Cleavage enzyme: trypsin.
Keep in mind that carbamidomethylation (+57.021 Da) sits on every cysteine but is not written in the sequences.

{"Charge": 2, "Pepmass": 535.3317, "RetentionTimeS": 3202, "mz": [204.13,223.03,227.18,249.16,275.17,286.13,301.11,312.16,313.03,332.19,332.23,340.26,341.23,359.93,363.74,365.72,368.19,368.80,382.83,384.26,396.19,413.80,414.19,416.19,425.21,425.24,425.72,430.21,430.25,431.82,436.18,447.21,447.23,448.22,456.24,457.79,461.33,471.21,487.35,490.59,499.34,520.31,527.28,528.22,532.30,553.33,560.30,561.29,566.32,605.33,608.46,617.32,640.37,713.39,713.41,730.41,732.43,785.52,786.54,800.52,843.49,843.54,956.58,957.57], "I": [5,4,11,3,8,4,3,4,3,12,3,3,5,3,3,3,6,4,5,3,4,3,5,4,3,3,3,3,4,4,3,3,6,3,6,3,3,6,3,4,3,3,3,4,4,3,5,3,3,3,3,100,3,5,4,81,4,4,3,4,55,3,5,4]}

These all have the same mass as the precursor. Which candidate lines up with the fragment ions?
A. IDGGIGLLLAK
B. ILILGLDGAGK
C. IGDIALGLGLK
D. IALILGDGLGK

Option B. Matched fragment ions of the b and y series: 3 for A, 11 for B, 3 for C and 1 for D.

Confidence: 99%
Assigned peaks:
* 275.17 = y3
* 332.19 = y4
* 447.23 = y5
* 560.30 = y6
* 617.32 = y7
* 730.41 = y8
* 365.72 = y8(2+)
* 843.49 = y9
* 956.58 = y10
* 227.18 = b2
* 340.26 = b3
* 713.39 = y8-17